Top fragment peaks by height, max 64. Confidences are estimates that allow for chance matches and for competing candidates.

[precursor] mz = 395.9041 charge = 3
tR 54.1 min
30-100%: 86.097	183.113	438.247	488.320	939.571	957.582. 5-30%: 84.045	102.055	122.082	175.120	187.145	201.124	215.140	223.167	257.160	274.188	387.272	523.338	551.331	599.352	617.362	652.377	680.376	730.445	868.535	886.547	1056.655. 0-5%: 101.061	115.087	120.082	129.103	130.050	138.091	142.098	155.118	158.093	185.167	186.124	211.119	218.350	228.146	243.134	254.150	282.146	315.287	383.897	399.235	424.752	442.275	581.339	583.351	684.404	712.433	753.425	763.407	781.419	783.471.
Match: EVARLETLVR
Chance of being right: 99%
Not ruled out: nothing close
PTMs: none
Elemental formula: C51H92N16O16
Calculated monoisotopic mass: 1184.6877 Da
Precursor mass error: +2.3 ppm
Intensity explained: 84%
Bonds covered: 9 of 9
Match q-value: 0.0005
Source protein: Nuclear mitotic apparatus protein 1 (NUMA1, Q14980)
Residues: 915-924
Species: Homo sapiens
Precursor neutral mass: 1184.690 Da
Interpreted peaks: 957.58 y8, 438.25 b4-H2O, 488.32 y4, 86.10 Imm-L/I, 939.57 y8-H2O, 551.33 b5-H2O, 274.19 y2, 175.12 y1, 886.55 y7, 387.27 y3, 102.06 a1, 680.38 b6-H2O, 84.05 Imm-E-H2O, 201.12 a2, 868.54 y7-H2O, 599.35 y5-H2O, 1056.66 y9, 730.45 y6, 617.36 y5, 257.16 y2-NH3, 187.15 int. TL-CO, 215.14 int. TL, 781.42 b7-H2O, 282.15 b3-H2O, 228.15 int. AR, 158.09 y1-NH3, 712.43 y6-H2O, 399.24 int. RLE, 243.13 int. LE

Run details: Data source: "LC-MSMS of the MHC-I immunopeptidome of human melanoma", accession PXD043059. Taxon: Homo sapiens. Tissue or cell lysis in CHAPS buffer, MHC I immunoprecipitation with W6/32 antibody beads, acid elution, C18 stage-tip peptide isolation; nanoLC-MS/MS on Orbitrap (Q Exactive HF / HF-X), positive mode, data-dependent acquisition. Recorded for this sample: extract: MHC class I immunoprecipitated peptides. Peptides analyzed as is, no protease digest.